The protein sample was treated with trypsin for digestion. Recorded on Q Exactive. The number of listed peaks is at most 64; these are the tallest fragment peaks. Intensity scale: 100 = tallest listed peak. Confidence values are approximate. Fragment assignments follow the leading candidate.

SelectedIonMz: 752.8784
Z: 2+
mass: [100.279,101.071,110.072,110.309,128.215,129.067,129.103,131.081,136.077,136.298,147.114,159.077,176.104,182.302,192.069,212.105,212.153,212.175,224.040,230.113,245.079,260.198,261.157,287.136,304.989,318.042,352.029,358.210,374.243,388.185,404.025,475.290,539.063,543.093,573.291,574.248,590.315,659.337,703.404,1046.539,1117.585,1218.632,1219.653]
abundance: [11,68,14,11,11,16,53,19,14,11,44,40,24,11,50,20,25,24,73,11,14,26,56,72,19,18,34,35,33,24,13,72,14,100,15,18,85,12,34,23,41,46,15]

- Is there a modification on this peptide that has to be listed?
  Yes, report deamidation on N10.

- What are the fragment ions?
  147.114 → y(1)+ +K
261.157 → y(2)+ +N
374.243 → y(3)+ +L
475.290 → y(4)+ +T
590.315 → y(5)+ +N(deam)
703.404 → y(6)+ +L
1046.539 → y(9)+ +DEV
1117.585 → y(10)+ +A
1218.632 → y(11)+ +T
159.077 → b(2)+ +TG
287.136 → b(3)+ +Q
388.185 → b(4)+ +T
574.248 → b(6)+ +AD
129.103 → y(1)-H2O+
573.291 → y(5)-NH3+
131.081 → a(2)+
212.105 → internal-QT-H2O
230.113 → internal-QT
245.079 → internal-DE
101.071 → immonium Q

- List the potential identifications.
  TGQTADEVLN(deam)TLNK
Estimated probability: 0.99

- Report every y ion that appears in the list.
  y1, y2, y3, y4, y5, y6, y9, y10 and y11.